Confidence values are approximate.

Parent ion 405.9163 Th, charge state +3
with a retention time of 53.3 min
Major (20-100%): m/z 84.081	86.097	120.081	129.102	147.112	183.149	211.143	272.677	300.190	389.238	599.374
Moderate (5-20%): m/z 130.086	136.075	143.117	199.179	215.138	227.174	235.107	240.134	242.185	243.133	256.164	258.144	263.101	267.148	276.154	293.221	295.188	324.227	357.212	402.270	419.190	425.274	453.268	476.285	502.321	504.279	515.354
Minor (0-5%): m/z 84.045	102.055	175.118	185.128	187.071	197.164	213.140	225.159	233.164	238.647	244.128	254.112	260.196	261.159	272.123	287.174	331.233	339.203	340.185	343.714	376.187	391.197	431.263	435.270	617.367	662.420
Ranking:
1. LKDFLPLLEK (secure, 99%)
Chemical formula: C59H98N12O15
Mass error: -0.3 ppm
Explained intensity: 76%
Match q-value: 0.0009
Protein match: Serine hydroxymethyltransferase (PTTT1_LOCUS44092, A0A8J9TKJ8)
Position in protein: 419-428
Species: Phaeodactylum tricornutum
Precursor neutral mass: 1214.727 Da
Identified fragments: 84.045 -> Imm-E-H2O, 84.081 -> Imm-K-NH3, 86.097 -> Imm-L/I, 102.055 -> Imm-E, 120.081 -> Imm-F, 129.102 -> y1-H2O, 130.086 -> y1-NH3, 147.112 -> y1, 183.149 -> int. LP-CO, 199.179 -> int. LL-CO, 211.143 -> int. LP, 215.138 -> int. LE-CO, 225.159 -> b2-NH3, 227.174 -> int. LL, 233.164 -> int. FL-CO, 235.107 -> int. DF-CO, 242.185 -> b2, 243.133 -> int. LE, 244.128 -> b4-NH3^2, 258.144 -> y2-H2O, 261.159 -> int. FL, 263.101 -> int. DF, 276.154 -> y2, 300.190 -> y5^2, 324.227 -> int. LPL, 339.203 -> b3-H2O, 340.185 -> b3-NH3, 357.212 -> b3, 376.187 -> int. DFL, 389.238 -> y3, 391.197 -> int. KDF, 453.268 -> int. PLLE, 476.285 -> a4, 502.321 -> y4, 504.279 -> b4, 599.374 -> y5, 617.367 -> b5

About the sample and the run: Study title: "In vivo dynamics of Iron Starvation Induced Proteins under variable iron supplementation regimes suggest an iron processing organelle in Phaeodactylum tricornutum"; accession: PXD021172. Species of origin: Phaeodactylum tricornutum. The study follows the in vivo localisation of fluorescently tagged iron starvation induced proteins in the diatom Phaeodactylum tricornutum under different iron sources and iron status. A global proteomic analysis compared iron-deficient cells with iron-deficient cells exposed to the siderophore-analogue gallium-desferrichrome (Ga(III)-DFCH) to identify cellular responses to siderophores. Sample conditions: material: cells. Digest: trypsin. Instrument for these spectra: Q Exactive Plus.